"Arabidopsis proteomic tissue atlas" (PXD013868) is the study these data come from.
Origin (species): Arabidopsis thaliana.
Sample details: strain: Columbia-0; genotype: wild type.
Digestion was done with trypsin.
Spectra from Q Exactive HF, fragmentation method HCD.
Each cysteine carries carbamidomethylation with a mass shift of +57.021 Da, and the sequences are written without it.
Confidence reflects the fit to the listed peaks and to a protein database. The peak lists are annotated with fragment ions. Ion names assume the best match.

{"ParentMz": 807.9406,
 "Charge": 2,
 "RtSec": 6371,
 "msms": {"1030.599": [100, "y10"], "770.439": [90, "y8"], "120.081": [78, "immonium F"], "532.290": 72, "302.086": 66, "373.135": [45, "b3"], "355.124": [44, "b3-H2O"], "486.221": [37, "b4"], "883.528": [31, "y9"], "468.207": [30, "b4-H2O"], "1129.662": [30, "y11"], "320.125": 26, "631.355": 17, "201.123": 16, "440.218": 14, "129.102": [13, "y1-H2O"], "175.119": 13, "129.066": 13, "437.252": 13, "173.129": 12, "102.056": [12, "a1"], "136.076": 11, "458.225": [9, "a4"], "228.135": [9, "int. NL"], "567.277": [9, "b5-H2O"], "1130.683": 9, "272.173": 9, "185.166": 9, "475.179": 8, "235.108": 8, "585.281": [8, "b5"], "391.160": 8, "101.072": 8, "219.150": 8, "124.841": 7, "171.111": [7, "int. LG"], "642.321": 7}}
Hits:
- EENLVFLPGDALGLK - 90%
Chemical formula: C74H119N17O23; Calculated monoisotopic mass: 1613.8665 Da; Error: +0.1 ppm; Cleavages seen: 5 of 14; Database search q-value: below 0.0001; Precursor neutral mass: 1613.867 Da